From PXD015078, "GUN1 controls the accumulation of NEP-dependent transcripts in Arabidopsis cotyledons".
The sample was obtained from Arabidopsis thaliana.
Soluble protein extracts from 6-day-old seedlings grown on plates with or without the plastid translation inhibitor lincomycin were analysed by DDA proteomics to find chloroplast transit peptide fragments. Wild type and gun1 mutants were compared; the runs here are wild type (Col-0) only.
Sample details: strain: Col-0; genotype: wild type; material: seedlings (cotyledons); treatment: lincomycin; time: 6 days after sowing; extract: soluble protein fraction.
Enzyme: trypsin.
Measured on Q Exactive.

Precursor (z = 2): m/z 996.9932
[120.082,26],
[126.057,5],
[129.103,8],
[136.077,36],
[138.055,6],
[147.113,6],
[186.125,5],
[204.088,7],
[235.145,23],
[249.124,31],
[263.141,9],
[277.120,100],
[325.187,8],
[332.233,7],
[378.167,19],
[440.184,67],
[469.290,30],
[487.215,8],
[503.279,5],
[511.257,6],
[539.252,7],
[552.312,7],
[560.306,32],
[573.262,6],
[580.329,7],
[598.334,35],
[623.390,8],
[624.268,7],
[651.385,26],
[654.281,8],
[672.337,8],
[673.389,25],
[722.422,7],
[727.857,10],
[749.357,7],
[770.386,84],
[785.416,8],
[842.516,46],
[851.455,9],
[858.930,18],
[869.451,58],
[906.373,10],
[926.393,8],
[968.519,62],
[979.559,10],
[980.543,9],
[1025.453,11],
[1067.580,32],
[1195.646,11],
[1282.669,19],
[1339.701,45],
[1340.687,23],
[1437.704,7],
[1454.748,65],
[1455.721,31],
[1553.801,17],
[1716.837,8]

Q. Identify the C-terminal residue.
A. It is lysine (K).

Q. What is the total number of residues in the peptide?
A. Residues: 18.

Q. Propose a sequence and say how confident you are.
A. FEYVN[Deamidated]GSQVVVGDEHGKK
Est. probability: 98%

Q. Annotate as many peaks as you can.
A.
b2	277.120
y7	770.386
b3	440.184
y14	1454.748
y9	968.519
y8	869.451
y13	1339.701
imm Y	136.077
y5	598.334
y10	1067.580
a2	249.124
y4	469.290
imm F	120.082
int(YV-CO)	235.145
int(YVN[Deamidated])	378.167
y12	1282.669
y16(2+)	858.930
y15	1553.801
y11	1195.646
b9	1025.453
y14(2+)	727.857
int(YV)	263.141
b5	654.281
y1-H2O	129.103
b8	926.393
y16	1716.837
y5-H2O	580.329
b4	539.252
y3	332.233
y14-NH3	1437.704
y1	147.113
a4	511.257
int(GK)	186.125

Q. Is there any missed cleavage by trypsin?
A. 1 skipped, after K17.

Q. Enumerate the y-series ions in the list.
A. y1, y3, y4, y5, y7, y8, y9, y10, y11, y12, y13, y14, y15 and y16.

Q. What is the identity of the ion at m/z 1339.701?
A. m/z 1339.701 is y13: the last 13 residues (GSQVVVGDEHGKK), charge 1+.